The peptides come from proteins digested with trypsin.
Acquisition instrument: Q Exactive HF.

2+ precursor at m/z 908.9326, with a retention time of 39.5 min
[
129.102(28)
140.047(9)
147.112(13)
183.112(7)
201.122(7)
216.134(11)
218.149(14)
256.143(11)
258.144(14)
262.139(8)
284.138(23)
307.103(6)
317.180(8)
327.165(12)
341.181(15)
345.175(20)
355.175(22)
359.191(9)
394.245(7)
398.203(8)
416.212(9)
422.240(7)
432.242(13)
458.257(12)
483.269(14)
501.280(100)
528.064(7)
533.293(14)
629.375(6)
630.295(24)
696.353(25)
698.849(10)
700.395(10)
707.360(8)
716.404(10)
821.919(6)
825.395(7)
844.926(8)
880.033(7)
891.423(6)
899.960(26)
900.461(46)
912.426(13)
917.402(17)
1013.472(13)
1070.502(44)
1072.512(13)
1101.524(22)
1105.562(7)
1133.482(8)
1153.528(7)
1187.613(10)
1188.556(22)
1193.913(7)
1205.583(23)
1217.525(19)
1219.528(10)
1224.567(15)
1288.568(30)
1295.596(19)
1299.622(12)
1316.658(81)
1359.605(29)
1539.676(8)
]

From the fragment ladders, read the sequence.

The precursor ion (m/z 908.9326, charge 2+) has a neutral mass of 1815.851 Da.

y fragments, read from the C-terminus, starting with one water and one proton (19.018):
y1 147.112: +128.094 = K
y2 262.139: +115.027 = D
y4 432.242: +170.103 = a gap, perhaps A + V, or G + L/I
y5 533.293: +101.051 = T
y6 696.353: +163.060 = Y
y7 825.395: +129.042 = E
y8 912.426: +87.031 = S
y9 1013.472: +101.046 = T
y10 1070.502: +57.030 = G
y11 1217.525: +147.023 = M(+15.99)
y12 1288.568: +71.043 = A
y13 1359.605: +71.037 = A
Spacing between the final y ion and MH+: 457.25 = a gap of unknown composition

Reading the b ions from the N-terminus, with a proton (1.007) as the start:
b2 201.122: +200.115 = a gap, perhaps L/I + S, or T + V
b4 359.191: +158.069 = a gap, perhaps A + S, or G + T
b5 458.257: +99.066 = V

Together the steps give [200.115 Da][158.069 Da]VAAM(ox)GTSEYT[170.103 Da]DK, with each open stretch written as its mass.

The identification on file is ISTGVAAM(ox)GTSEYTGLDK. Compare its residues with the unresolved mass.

IS accounts for the 200.115 gap (calc. 200.116).
TG accounts for the 158.069 gap (calc. 158.069).
GL accounts for the 170.103 gap (calc. 170.106).
Its calculated mass is 1815.856 Da, and the precursor gives 1815.851.

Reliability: confident, 99%
Annotated peaks:
1070.502,y10+
1288.568,y12+
1359.605,y13+
129.102,y1-H2O+
696.353,y6+
345.175,internal STGV
1295.596,y13-CH4SO+
1217.525,y11+
341.181,b4-H2O+
1224.567,y12-CH4SO+
533.293,y5+
258.144,internal TGV
1013.472,y9+
147.112,y1+
912.426,y8+
432.242,y4+
458.257,b5+
359.191,b4+
262.139,y2+
201.122,b2+
825.395,y7+
1153.528,y11-CH4SO+
183.112,b2-H2O+